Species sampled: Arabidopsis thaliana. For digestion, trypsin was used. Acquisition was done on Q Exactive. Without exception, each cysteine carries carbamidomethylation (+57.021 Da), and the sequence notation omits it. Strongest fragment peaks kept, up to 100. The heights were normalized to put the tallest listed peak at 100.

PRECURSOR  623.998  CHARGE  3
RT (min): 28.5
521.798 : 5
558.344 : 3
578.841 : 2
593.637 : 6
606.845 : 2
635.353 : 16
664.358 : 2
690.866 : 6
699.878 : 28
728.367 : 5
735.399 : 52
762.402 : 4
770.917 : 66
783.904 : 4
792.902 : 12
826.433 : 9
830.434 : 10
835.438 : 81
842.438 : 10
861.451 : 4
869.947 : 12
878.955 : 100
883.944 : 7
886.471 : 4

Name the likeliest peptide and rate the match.
LSEAAENLREQAAVNVR
Probability correct: 99%
Other contenders: nothing close

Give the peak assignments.
y9 2+ (521.798), y5 (558.344), y11 2+ (635.353), y12-H2O 2+ (690.866), y12 2+ (699.878), y13 2+ (735.399), y14-NH3 2+ (762.402), y14 2+ (770.917), y15-H2O 2+ (826.433), y15 2+ (835.438), y16-H2O 2+ (869.947), y16 2+ (878.955), y8 (886.471)

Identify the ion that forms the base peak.
m/z 878.955: y16 2+, the last 16 residues (SEAAENLREQAAVNVR), charge 2+.